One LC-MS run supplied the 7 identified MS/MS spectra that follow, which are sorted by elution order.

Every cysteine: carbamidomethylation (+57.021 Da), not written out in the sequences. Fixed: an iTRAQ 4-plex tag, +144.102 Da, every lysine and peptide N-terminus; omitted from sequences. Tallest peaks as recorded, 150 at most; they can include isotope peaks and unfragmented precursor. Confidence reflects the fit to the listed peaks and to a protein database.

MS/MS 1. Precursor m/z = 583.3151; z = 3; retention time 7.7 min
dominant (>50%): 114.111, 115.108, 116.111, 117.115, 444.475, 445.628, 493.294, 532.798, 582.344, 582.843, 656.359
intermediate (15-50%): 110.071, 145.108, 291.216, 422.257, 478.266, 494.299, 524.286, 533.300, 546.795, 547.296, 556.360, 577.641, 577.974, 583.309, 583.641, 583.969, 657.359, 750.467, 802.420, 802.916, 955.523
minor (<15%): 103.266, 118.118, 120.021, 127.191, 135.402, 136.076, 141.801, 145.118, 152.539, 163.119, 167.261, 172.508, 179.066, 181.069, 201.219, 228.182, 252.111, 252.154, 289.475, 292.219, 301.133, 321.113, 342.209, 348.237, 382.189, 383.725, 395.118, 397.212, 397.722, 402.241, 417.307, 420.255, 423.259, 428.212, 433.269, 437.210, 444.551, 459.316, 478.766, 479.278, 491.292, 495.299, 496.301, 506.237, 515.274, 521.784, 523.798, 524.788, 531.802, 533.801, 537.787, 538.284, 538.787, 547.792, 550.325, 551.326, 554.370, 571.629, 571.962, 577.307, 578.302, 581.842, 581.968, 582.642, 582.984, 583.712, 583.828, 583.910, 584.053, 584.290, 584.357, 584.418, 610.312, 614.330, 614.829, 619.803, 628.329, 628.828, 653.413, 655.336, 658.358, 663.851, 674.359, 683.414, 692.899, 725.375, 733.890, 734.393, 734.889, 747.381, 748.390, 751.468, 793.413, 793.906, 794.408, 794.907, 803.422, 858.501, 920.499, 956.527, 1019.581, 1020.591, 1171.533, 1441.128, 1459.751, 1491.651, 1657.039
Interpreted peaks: y1 (291.22), y2 (422.26), y3 (493.29), y4 (656.36), y5 (793.41), y5++ (397.21), y10++ (733.89), b2 (554.37), b3 (683.41), b3++ (342.21), b6 (955.52), b6++ (478.27), b7++ (546.80), b8++ (628.33), b9++ (663.85), y10-NH3++ (725.38), b4-H2O++ (383.73), b7-H2O++ (537.79), b7-NH3++ (538.28), b9-NH3++ (655.34), p-H2O+++ (577.31), p-NH3+++ (577.64), int(NH) (252.11), int(HY) (301.13), Imm-H (110.07), Imm-Y (136.08), tag ion (145.11), reporter ion (114.11), reporter ion (115.11), reporter ion (116.11), reporter ion (117.12), reporter ion M+1 (118.12), y1 M+1 (292.22), y2 M+1 (423.26), b6++ M+1 (478.77), y3 M+1 (494.30), y3 M+2 (495.30), b7-NH3++ M+1 (538.79), b7++ M+1 (547.30), p-NH3+++ M+1 (577.97), b8++ M+1 (628.83), y4 M+1 (657.36), y4 M+2 (658.36), y10++ M+1 (734.39), y10++ M+2 (734.89), b6 M+1 (956.53)
Call: HKETGNHYAMK
Posterior probability: 99%
Elemental formula: C68[13C]9H122N21[15N]3O20S
Matched intensity: 46%

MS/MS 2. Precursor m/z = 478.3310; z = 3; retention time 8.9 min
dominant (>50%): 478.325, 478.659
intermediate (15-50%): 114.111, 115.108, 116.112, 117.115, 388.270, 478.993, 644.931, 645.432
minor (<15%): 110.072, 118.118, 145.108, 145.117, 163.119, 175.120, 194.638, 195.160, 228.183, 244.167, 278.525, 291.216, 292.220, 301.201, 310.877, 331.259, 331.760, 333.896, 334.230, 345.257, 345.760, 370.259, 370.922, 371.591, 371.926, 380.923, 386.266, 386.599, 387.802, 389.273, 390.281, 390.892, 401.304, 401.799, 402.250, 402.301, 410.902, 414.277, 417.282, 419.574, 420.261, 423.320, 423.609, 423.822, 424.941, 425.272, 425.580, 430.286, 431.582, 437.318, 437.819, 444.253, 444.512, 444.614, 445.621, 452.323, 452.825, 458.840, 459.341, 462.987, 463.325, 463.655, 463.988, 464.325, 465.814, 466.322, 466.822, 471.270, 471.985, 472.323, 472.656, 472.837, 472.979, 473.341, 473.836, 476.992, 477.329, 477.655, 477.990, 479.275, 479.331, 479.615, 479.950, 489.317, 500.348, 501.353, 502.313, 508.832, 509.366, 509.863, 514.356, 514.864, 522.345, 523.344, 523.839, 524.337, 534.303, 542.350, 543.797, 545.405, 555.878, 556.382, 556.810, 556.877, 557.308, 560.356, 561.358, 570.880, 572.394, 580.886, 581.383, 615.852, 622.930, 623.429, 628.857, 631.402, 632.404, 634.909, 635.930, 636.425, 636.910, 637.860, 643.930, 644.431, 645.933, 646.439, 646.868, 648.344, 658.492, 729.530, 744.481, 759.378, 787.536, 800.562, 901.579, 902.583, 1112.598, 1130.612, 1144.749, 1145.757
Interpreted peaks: y1 (291.22), y2 (388.27), y2++ (194.64), y3 (489.32), y4 (560.36), y6 (744.48), b2++ (345.26), b3++ (401.80), b4++ (437.32), b5++ (472.84), y2-H2O (370.26), y4-H2O (542.35), b6-H2O++ (514.36), p-H2O+++ (472.32), tag ion (145.11), reporter ion (114.11), reporter ion (115.11), reporter ion (116.11), reporter ion (117.12), reporter ion M+1 (118.12), y1 M+1 (292.22), b2++ M+1 (345.76), y2 M+1 (389.27), b3++ M+1 (402.30), b4++ M+1 (437.82), p-H2O+++ M+1 (472.66), b5++ M+1 (473.34), y4 M+1 (561.36)
Call: KKLAATPK
Posterior probability: 90%
Elemental formula: C55[13C]12H121N15[15N]4O14
Matched intensity: 27%

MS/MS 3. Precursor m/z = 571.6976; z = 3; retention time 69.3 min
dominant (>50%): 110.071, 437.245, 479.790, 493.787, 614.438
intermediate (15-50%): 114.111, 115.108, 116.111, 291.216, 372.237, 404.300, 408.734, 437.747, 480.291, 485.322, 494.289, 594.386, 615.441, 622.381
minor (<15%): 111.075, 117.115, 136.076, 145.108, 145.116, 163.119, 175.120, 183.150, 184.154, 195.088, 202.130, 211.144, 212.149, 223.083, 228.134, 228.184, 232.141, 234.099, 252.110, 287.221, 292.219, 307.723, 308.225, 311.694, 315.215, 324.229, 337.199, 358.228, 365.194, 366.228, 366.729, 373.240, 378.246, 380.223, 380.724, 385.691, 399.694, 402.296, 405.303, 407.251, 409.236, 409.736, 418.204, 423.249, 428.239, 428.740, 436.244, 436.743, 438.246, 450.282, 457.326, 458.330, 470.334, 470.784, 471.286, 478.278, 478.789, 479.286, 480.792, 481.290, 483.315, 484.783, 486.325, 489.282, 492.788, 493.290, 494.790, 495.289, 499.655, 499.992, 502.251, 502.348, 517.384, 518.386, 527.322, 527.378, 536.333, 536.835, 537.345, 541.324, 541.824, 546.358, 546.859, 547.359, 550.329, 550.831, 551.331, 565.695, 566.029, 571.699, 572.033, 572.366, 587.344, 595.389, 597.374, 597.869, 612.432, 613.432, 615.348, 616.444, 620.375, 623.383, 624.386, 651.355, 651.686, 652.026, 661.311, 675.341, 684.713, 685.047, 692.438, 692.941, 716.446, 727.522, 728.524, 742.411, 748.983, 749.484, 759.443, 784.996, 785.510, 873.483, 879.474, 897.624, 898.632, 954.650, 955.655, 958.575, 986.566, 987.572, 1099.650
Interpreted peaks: y1 (291.22), y2 (404.30), y3 (517.38), y4 (614.44), y4++ (307.72), y5 (727.52), y7 (897.62), y8 (954.65), y9++ (546.36), b1 (202.13), b2 (315.22), b3 (372.24), b4 (485.32), b5 (622.38), b5++ (311.69), b6 (759.44), b6++ (380.22), b7++ (408.73), b8 (873.48), b8++ (437.25), b9 (986.57), b9++ (493.79), b10 (1099.65), b10++ (550.33), b8-H2O++ (428.24), b9-H2O++ (484.78), b10-H2O++ (541.32), a2 (287.22), a4 (457.33), a5 (594.39), a9 (958.58), p-H2O+++ (565.70), p+++ (571.70), int(LP-CO) (183.15), int(HG) (195.09), int(LP) (211.14), int(GGL) (228.13), int(HGG) (252.11), int(LLP) (324.23), int(HGGL) (365.19), Imm-H (110.07), tag ion (145.11), reporter ion (114.11), reporter ion (115.11), reporter ion (116.11), reporter ion (117.12), Imm-H M+1 (111.08), int(LP-CO) M+1 (184.15), int(LP) M+1 (212.15), y1 M+1 (292.22), y4++ M+1 (308.23), b3 M+1 (373.24), b6++ M+1 (380.72), y2 M+1 (405.30), b7++ M+1 (409.24), b7++ M+2 (409.74), b8-H2O++ M+1 (428.74), b8++ M+1 (437.75), b8++ M+2 (438.25), a4 M+1 (458.33), b4 M+1 (486.33), b9++ M+1 (494.29), b9++ M+2 (494.79), b9++ M+3 (495.29), y3 M+1 (518.39), y9++ M+1 (546.86), y9++ M+2 (547.36), b10++ M+1 (550.83), b10++ M+2 (551.33), p-H2O+++ M+1 (566.03), p+++ M+1 (572.03), p+++ M+2 (572.37), a5 M+1 (595.39), y4 M+1 (615.44), y4 M+2 (616.44), b5 M+1 (623.38), b5 M+2 (624.39), y5 M+1 (728.52), y7 M+1 (898.63), y8 M+1 (955.66), b9 M+1 (987.57)
Call: GIGIHHGGLLPILK
Posterior probability: 99%
Elemental formula: C75[13C]6H137N21[15N]2O17
Matched intensity: 78%

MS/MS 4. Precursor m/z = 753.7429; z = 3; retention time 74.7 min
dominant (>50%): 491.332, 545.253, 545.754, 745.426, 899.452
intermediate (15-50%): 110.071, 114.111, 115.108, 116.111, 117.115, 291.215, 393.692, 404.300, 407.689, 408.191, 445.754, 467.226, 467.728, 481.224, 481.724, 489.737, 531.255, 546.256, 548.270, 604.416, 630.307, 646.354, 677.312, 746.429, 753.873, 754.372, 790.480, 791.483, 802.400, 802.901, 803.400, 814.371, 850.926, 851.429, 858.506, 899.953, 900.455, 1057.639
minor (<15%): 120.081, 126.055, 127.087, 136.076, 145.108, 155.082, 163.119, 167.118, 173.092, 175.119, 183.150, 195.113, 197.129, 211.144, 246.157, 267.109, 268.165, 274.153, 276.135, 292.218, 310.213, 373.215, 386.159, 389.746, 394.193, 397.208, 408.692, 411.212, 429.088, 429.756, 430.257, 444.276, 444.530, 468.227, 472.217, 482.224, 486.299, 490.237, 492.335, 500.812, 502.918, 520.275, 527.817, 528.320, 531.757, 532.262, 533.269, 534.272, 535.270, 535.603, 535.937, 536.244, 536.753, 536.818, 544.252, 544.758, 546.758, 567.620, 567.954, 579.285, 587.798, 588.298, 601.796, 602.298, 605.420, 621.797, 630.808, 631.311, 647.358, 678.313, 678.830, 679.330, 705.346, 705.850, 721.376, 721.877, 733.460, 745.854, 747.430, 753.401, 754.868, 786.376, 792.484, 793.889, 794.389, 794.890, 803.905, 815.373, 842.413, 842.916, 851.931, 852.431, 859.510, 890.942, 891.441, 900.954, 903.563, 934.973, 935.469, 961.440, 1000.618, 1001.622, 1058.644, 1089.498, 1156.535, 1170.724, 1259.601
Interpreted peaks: y1 (291.22), y2 (404.30), y3 (491.33), y4 (604.42), y5 (733.46), y6 (790.48), y7 (903.56), y8 (1000.62), y8++ (500.81), y9 (1057.64), y10 (1170.72), b1 (274.15), b2 (411.21), b3 (548.27), b4 (677.31), b5 (814.37), b5++ (407.69), b6 (961.44), b6++ (481.22), b7 (1089.50), b7++ (545.25), b8++ (601.80), b9 (1259.60), b9++ (630.31), b10++ (678.83), b6-H2O++ (472.22), b7-H2O++ (536.24), b9-NH3++ (621.80), a1 (246.16), a3 (520.28), a5 (786.38), int(GP-CO) (127.09), int(GP) (155.08), int(PL-CO) (183.15), int(PL) (211.14), int(HE) (267.11), int(IGP) (268.17), int(FQ) (276.14), int(PLGE) (397.21), Imm-H (110.07), Imm-F (120.08), tag ion (145.11), reporter ion (114.11), reporter ion (115.11), reporter ion (116.11), reporter ion (117.12), y1 M+1 (292.22), b5++ M+1 (408.19), b5++ M+2 (408.69), b6++ M+1 (481.72), b6++ M+2 (482.22), y3 M+1 (492.34), b7++ M+1 (545.75), b7++ M+2 (546.26), b7++ M+3 (546.76), b8++ M+1 (602.30), y4 M+1 (605.42), b9++ M+1 (630.81), b9++ M+2 (631.31), b4 M+1 (678.31), b10++ M+1 (679.33), y6 M+1 (791.48), y6 M+2 (792.48), b5 M+1 (815.37), y8 M+1 (1001.62), y9 M+1 (1058.64)
Call: EHHEHFQIGPLGEISLK
Posterior probability: 99%
Elemental formula: C97[13C]6H159N27[15N]2O28
Matched intensity: 49%

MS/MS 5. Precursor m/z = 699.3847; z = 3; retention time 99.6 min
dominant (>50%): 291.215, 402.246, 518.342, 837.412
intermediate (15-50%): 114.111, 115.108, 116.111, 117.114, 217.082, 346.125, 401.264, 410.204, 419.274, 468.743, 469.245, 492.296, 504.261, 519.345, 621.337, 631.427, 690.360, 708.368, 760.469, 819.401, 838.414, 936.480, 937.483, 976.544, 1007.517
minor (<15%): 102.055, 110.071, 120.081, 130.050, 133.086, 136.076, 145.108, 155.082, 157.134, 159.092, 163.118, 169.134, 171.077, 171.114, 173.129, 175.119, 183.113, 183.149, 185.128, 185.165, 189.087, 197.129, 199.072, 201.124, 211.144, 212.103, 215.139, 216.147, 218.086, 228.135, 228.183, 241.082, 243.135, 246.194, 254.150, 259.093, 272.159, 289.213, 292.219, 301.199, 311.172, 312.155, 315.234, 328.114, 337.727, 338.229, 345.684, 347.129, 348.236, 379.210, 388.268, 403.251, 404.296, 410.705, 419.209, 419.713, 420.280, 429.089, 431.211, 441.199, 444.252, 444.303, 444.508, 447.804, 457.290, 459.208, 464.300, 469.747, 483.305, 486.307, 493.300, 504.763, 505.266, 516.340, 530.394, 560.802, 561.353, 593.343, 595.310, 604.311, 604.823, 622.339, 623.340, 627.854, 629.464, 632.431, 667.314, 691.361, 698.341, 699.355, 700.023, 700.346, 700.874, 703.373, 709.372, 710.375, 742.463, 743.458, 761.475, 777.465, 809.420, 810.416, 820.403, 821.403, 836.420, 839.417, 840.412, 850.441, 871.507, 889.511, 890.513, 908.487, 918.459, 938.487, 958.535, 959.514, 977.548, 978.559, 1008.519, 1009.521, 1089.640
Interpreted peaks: y1 (291.22), y2 (419.27), y3 (518.34), y4 (631.43), y5 (760.47), y6 (889.51), y7 (976.54), b1 (216.15), b2 (379.21), b3 (492.30), b4 (621.34), b5 (708.37), b6 (837.41), b7 (936.48), b8 (1007.52), y2-H2O (401.26), y2-NH3 (402.25), y5-H2O (742.46), y6-H2O (871.51), y7-H2O (958.54), y7-NH3 (959.51), b5-H2O (690.36), b6-H2O (819.40), a3 (464.30), a4 (593.34), a6 (809.42), a7 (908.49), int(AI-CO) (157.13), int(VA) (171.11), int(IS-CO) (173.13), int(IS-H2O) (183.11), int(AI) (185.13), int(ES-CO) (189.09), int(ES-H2O) (199.07), int(IS) (201.12), int(LE-CO) (215.14), int(ES) (217.08), int(VQ) (228.14), int(EE-H2O) (241.08), int(LE) (243.14), int(AIS-H2O) (254.15), int(EE) (259.09), int(AIS) (272.16), int(ESE-H2O) (328.11), int(ESE) (346.13), int(LESE) (459.21), Imm-E (102.06), Imm-Y (136.08), tag ion (145.11), reporter ion (114.11), reporter ion (115.11), reporter ion (116.11), reporter ion (117.11), int(ES) M+1 (218.09), y1 M+1 (292.22), int(ESE) M+1 (347.13), y2-NH3 M+1 (403.25), y2 M+1 (420.28), b3 M+1 (493.30), y3 M+1 (519.35), b4 M+1 (622.34), b4 M+2 (623.34), y4 M+1 (632.43), b5-H2O M+1 (691.36), b5 M+1 (709.37), b5 M+2 (710.38), y5 M+1 (761.48), b6-H2O M+1 (820.40), b6-H2O M+2 (821.40), b6 M+1 (838.41), b6 M+2 (839.42), y6 M+1 (890.51), b7 M+1 (937.48), b7 M+2 (938.49), y7 M+1 (977.55), y7 M+2 (978.56), b8 M+1 (1008.52), b8 M+2 (1009.52)
Call: AYLESEVAISEELVQK
Posterior probability: 99%
Elemental formula: C88[13C]6H154N20[15N]2O31
Matched intensity: 77%

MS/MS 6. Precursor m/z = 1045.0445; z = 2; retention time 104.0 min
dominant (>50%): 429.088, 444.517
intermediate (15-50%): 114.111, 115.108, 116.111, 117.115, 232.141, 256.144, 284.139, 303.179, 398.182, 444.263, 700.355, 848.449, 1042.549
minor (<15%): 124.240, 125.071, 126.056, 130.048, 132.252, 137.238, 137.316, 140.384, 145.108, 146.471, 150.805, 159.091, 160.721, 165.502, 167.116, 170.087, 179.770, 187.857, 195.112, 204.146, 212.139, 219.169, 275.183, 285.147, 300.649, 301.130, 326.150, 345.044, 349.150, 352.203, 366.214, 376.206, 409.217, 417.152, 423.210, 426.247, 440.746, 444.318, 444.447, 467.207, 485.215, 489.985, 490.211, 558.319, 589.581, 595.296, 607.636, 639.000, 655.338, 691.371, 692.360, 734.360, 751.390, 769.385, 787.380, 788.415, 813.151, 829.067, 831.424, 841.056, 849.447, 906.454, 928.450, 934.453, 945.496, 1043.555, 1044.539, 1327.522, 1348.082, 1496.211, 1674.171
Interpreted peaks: y4 (426.25), y7 (751.39), y8 (848.45), y9 (945.50), y10 (1042.55), b1 (232.14), b2 (303.18), b5 (700.36), b6 (787.38), b7 (934.45), y4-NH3 (409.22), y7-NH3 (734.36), y8-NH3 (831.42), a1 (204.15), a2 (275.18), a7 (906.45), int(PPM) (326.15), int(NSF) (349.15), int(PWN) (398.18), int(PWNS) (485.22), Imm-W (159.09), tag ion (145.11), reporter ion (114.11), reporter ion (115.11), reporter ion (116.11), reporter ion (117.12), y8 M+1 (849.45), y10 M+1 (1043.56)
Call: SAPWNSFLPPPPPMPGPR
Posterior probability: 99%
Elemental formula: C96[13C]3H145N24[15N]O23S
Matched intensity: 48%

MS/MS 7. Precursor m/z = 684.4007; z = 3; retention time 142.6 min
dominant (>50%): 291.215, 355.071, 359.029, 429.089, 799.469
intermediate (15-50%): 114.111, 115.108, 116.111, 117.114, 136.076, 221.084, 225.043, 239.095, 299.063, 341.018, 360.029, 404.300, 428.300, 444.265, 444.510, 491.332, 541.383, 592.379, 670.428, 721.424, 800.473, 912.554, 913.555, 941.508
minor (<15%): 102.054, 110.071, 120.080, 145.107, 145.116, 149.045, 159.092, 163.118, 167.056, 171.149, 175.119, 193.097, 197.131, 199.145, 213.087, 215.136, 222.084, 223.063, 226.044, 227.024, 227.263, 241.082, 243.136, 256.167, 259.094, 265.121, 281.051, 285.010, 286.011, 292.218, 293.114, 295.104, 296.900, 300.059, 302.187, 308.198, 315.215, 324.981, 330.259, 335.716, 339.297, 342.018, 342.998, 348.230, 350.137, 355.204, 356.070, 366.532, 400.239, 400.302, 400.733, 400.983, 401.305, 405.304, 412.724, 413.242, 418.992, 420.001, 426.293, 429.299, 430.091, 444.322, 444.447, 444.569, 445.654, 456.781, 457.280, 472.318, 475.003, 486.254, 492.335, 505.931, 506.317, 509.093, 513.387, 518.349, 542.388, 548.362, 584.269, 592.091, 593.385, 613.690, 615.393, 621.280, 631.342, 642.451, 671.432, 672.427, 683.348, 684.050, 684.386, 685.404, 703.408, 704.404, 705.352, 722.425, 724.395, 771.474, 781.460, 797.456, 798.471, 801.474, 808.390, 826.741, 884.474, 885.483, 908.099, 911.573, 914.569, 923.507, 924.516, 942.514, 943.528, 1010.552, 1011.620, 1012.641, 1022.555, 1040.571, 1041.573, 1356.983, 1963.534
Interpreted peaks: y1 (291.22), y2 (404.30), y3 (491.33), y4 (592.38), y5 (721.42), y7 (941.51), y8 (1040.57), b2 (315.22), b3 (428.30), b4 (541.38), b5 (670.43), b6 (799.47), b7 (912.55), b8 (1011.62), y5-H2O (703.41), b6-H2O (781.46), a3 (400.30), a4 (513.39), a6 (771.47), int(VV-CO) (171.15), int(VV) (199.15), int(EE-H2O) (241.08), int(IE) (243.14), int(VVG) (256.17), int(EE) (259.09), int(YE) (293.11), int(GYE) (350.14), Imm-E (102.05), Imm-Y (136.08), reporter ion (114.11), reporter ion (115.11), reporter ion (116.11), reporter ion (117.11), y1 M+1 (292.22), a3 M+1 (401.31), y2 M+1 (405.30), y3 M+1 (492.34), b4 M+1 (542.39), y4 M+1 (593.39), b5 M+1 (671.43), y5 M+1 (722.43), b6 M+1 (800.47), b6 M+2 (801.47), b7 M+1 (913.56), y7 M+1 (942.51), y8 M+1 (1041.57)
Call: VAIIEELVVGYETSLK
Posterior probability: 99%
Elemental formula: C89[13C]6H159N19[15N]2O28
Matched intensity: 50%

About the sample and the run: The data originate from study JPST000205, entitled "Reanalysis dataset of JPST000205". organism=Homo sapiens. Quantitative proteomics comparing a metastatic clone of the colorectal cancer cell line HCT116 with its non-metastatic parent clone. Samples were iTRAQ 4-plex labelled (metastatic: 116/117. Sample conditions: strain: HCT116; material: cells; health: colorectal cancer; itraq mix: metastatic clone (116, 117) vs non-metastatic parent clone (114, 115). The proteins had been digested by trypsin. The instrument was LTQ Orbitrap Velos.